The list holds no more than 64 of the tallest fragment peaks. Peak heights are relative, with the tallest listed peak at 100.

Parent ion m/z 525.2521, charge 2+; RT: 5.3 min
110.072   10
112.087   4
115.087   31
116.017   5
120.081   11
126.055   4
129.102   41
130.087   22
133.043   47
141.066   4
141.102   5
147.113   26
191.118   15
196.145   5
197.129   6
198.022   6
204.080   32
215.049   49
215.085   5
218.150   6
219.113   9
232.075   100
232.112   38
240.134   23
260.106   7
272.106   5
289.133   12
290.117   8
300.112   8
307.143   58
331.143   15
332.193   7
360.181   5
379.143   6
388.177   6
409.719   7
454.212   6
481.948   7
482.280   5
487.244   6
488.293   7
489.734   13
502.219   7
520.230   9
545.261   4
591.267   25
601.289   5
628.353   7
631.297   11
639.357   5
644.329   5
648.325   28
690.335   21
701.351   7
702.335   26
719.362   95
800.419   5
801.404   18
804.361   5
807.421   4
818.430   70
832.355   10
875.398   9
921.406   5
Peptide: AC[+57.0215]VAC[+57.0215]RNAK [0.99]
Modified residues: carbamidomethylation on C2 and carbamidomethylation on C5 | Theoretical neutral mass: 1048.4906 Da | Precursor mass error: -0.9 ppm | Share of listed intensity explained: 62% | Bond coverage: 8 of 8 | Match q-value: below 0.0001 | Protein match: DnaJ homolog subfamily C member 7 (Dnajc7, Q9QYI3) | Position in protein: 246-254 | Organism: Mus musculus | Residues the ladder does not order: none
Fragment ions:
110.072   10 (?)
112.087   4 (immonium R-17)
115.087   31 (?)
116.017   5 (?)
120.081   11 (?)
126.055   4 (?)
129.102   41 (y1-18)
130.087   22 (y1-17)
133.043   47 (immonium C(cam))
141.066   4 (?)
141.102   5 (?)
147.113   26 (y1)
191.118   15 (?)
196.145   5 (?)
197.129   6 (?)
198.022   6 (?)
204.080   32 (a2)
215.049   49 (?)
215.085   5 (?)
218.150   6 (y2)
219.113   9 (?)
232.075   100 (b2)
232.112   38 (C[+57.0215]V-28 internal)
240.134   23 (?)
260.106   7 (C[+57.0215]V internal)
272.106   5 (?)
289.133   12 (?)
290.117   8 (?)
300.112   8 (?)
307.143   58 (?)
331.143   15 (b3)
332.193   7 (y3)
360.181   5 (y6^2)
379.143   6 (?)
388.177   6 (AC[+57.0215]R internal)
409.719   7 (y7^2)
454.212   6 (?)
481.948   7 (?)
482.280   5 (?)
487.244   6 (VAC[+57.0215]R internal)
488.293   7 (y4)
489.734   13 (y8^2)
502.219   7 (AC[+57.0215]RN internal)
520.230   9 (?)
545.261   4 (?)
591.267   25 (?)
601.289   5 (?)
628.353   7 (?)
631.297   11 (y5-17)
639.357   5 (?)
644.329   5 (?)
648.325   28 (y5)
690.335   21 (?)
701.351   7 (?)
702.335   26 (y6-17)
719.362   95 (y6)
800.419   5 (?)
801.404   18 (y7-17)
804.361   5 (a7)
807.421   4 (?)
818.430   70 (y7)
832.355   10 (b7)
875.398   9 (?)
921.406   5 (?)

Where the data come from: Source species: Mus musculus. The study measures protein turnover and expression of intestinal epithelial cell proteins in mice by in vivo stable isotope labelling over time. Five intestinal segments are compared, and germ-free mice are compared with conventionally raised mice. Sample details: fraction: SAX fraction pH 11. Digest: trypsin. The fragments were produced by HCD.